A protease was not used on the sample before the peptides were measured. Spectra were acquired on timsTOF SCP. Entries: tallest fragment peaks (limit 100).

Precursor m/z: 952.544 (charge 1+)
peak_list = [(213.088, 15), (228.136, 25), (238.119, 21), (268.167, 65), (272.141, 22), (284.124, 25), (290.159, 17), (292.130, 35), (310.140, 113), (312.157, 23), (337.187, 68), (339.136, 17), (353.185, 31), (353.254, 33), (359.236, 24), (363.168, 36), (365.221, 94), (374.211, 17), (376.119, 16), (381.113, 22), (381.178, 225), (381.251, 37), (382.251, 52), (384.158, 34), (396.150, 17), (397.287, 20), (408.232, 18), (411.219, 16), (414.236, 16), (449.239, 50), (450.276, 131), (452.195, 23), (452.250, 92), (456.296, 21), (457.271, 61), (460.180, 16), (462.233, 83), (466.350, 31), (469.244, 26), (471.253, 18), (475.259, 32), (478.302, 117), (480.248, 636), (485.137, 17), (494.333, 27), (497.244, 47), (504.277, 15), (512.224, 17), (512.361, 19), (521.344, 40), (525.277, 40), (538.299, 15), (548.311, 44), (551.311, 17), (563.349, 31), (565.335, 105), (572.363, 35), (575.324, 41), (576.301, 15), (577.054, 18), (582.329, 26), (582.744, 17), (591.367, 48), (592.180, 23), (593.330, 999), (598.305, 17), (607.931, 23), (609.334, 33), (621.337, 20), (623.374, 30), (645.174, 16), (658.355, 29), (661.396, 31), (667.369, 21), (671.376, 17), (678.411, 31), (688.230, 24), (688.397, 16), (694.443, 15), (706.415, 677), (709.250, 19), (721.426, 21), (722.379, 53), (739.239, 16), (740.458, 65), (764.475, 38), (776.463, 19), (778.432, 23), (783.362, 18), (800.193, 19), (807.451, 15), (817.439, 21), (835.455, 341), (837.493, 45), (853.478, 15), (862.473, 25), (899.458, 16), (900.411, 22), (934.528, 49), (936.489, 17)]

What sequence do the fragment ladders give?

The precursor m/z of 952.544 at charge 1+ translates to a neutral mass of 951.537 Da.

Reading the b ions from the N-terminus, with a proton (1.007) as the start:
b2 213.088: +212.081 = a gap that could be D + P
b3 310.140: +97.052 = P
b4 381.178: +71.038 = A
b5 480.248: +99.070 = V
b6 593.330: +113.082 = L/I
b7 706.415: +113.085 = L/I
b8 835.455: +129.040 = E
Delta (MH+ - H2O - last b): 99.08 = V

Sequence with mass gaps: <212.081>PAVLLEV. Read L as L or I.

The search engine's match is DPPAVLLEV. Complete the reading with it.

- DP: calculated 212.080, observed 212.081
The whole peptide comes to 951.528 Da, against 951.537 measured.

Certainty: almost certain
Assigned peaks: 213.088 b2 | 268.167 int(PAV) | 310.140 b3 | 353.185 a4 | 363.168 b4-H2O | 365.221 int(PPAV) | 381.178 b4 | 381.251 int(PAVL) | 397.287 int(AVLL) | 452.250 a5 | 462.233 b5-H2O | 478.302 int(PPAVL) | 480.248 b5 | 494.333 int(PAVLL) | 565.335 a6 | 572.363 y5 | 575.324 b6-H2O | 593.330 b6 | 623.374 int(PAVLLE) | 678.411 a7 | 688.397 b7-H2O | 706.415 b7 | 740.458 y7 | 807.451 a8 | 817.439 b8-H2O | 835.455 b8 | 934.528 parent-H2O